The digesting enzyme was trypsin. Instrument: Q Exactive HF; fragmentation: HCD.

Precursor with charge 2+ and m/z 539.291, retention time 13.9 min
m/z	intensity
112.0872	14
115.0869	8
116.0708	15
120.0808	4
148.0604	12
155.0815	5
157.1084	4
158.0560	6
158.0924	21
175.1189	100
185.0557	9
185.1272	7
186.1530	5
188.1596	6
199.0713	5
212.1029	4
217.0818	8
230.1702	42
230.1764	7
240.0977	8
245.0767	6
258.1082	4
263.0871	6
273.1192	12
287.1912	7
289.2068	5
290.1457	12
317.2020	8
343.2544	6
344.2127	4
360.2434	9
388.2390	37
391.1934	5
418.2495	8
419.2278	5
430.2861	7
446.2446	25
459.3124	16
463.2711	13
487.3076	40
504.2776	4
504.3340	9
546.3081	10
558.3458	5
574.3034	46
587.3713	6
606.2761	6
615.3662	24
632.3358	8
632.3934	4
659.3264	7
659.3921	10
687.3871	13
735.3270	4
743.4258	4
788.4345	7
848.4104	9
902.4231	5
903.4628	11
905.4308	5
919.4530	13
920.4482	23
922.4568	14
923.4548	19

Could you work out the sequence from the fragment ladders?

Converting the precursor at m/z 539.291 (2+) to neutral mass gives 1076.567 Da.

The y series is read from the C-terminus and starts from water plus a proton (19.018):
y1 175.1189: +156.1011 = R
y2 290.1457: +115.0268 = D
y3 391.1934: +101.0477 = T
y4 504.2776: +113.0842 = L/I
y5 632.3358: +128.0582 = Q
Whole peptide (MH+) minus the last y ion: 445.24 = a gap (could be D + T, or E + S, after taking off the terminal +229.16, in either order)

For the b series, read from the N-terminus and start from a proton (1.007):
b1 317.2020: +316.1947 = S with the terminal +229.16
b2 446.2446: +129.0426 = E
b3 574.3034: +128.0588 = Q
b4 687.3871: +113.0837 = L/I
b5 788.4345: +101.0474 = T
b6 903.4628: +115.0283 = D
Between the last b ion and the whole peptide (MH+ - H2O): 156.10 = R

The matched peptide is (tmt)-SEQLTDR, calculated mass 1076.566 Da. Telling L from I takes more than these masses.

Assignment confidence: 0.99
Peak identities: 175.1189 y1 | 290.1457 y2 | 391.1934 y3 | 504.2776 y4 | 632.3358 y5 | 317.2020 b1 | 446.2446 b2 | 574.3034 b3 | 687.3871 b4 | 788.4345 b5 | 903.4628 b6 | 157.1084 y1-H2O | 158.0924 y1-NH3 | 273.1192 y2-NH3 | 289.2068 a1 | 418.2495 a2 | 546.3081 a3 | 659.3921 a4 | 112.0872 immonium R-NH3 | 230.1702 cleaved tag